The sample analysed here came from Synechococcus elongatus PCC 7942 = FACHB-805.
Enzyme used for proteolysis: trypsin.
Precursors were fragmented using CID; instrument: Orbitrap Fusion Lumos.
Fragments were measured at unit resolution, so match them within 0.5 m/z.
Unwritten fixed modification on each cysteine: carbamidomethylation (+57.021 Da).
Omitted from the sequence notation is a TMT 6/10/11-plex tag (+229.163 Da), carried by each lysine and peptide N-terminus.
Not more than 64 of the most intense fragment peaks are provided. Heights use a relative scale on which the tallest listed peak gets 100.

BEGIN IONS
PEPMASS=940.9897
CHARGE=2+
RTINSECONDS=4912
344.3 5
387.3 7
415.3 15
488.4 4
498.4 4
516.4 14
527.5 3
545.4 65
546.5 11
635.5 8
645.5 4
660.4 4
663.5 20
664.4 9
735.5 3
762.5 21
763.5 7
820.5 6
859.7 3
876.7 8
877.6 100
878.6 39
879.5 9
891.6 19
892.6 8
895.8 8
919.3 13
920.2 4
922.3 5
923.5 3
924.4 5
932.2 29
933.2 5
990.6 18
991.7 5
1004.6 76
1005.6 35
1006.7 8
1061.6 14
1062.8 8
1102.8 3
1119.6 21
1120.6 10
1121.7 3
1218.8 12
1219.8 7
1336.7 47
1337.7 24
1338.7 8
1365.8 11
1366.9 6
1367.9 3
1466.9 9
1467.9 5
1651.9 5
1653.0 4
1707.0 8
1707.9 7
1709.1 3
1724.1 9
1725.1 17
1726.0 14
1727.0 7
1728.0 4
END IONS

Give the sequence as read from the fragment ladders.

Since the precursor at m/z 940.9897 has charge 2+, its neutral mass is 1879.965 Da.

y series | from C-terminus | start H2O + H+ (19.018):
y? 545.4: +526.4 = an unread stretch
y? 660.4: +115.0 = D
y? 820.5: +160.1 = C(+57.02)
y? 891.6: +71.1 = A
y? 1004.6: +113.0 = L/I
y? 1119.6: +115.0 = D
y? 1218.8: +99.2 = V
y? 1365.8: +147.0 = F
y? 1466.9: +101.1 = T
The whole peptide (MH+) lies 414.1 above the last y ion, matching possibly A + N, or G + Q, after taking off the terminal +229.16 (order not shown)

Take a proton (1.007) as the start and read the b series from the N-terminus:
b? 344.3: +343.3 = a gap consistent with N, or G + G, after taking off the terminal +229.16
b? 415.3: +71.0 = A
b? 516.4: +101.1 = T
b? 663.5: +147.1 = F
b? 762.5: +99.0 = V
b? 877.6: +115.1 = D
b? 990.6: +113.0 = L/I
b? 1061.6: +71.0 = A
b? 1336.7: +275.1 = possibly C(+57.02) + D, or F + Q, or M(+15.99) + Q (order not shown)
b? 1707.0: +370.3 = an unread stretch
The last b ion falls 156.0 short of MH+ minus water, which corresponds to R

These steps get as far as <343.3>ATFVDLACD<370.3>R, leaving the gaps open. Leu and Ile weigh the same, so both are written L.

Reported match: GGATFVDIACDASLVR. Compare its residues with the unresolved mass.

Gap 343.3 -> (tmt)-GG (343.206)
Gap 370.3 -> ASLV (370.222)
The peptide's calculated mass is 1879.966 Da.

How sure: 99%
Annotation: [(344.3, "b2"), (415.3, "b3"), (488.4, "a4"), (498.4, "b4-18"), (516.4, "b4"), (527.5, "y5-18"), (545.4, "y5"), (546.5, "y5 M+1"), (635.5, "a5"), (645.5, "b5-18"), (660.4, "y6"), (663.5, "b5"), (664.4, "b5 M+1"), (762.5, "b6"), (763.5, "b6 M+1"), (820.5, "y7"), (859.7, "b7-18"), (877.6, "b7"), (878.6, "b7 M+1"), (891.6, "y8"), (892.6, "y8 M+1"), (932.2, "precursor-18^2+"), (990.6, "b8"), (991.7, "b8 M+1"), (1004.6, "y9"), (1005.6, "y9 M+1"), (1061.6, "b9"), (1062.8, "b9 M+1"), (1119.6, "y10"), (1120.6, "y10 M+1"), (1218.8, "y11"), (1219.8, "y11 M+1"), (1336.7, "b11"), (1337.7, "b11 M+1"), (1365.8, "y12"), (1366.9, "y12 M+1"), (1466.9, "y13"), (1467.9, "y13 M+1"), (1707.0, "b15"), (1707.9, "b15 M+1")]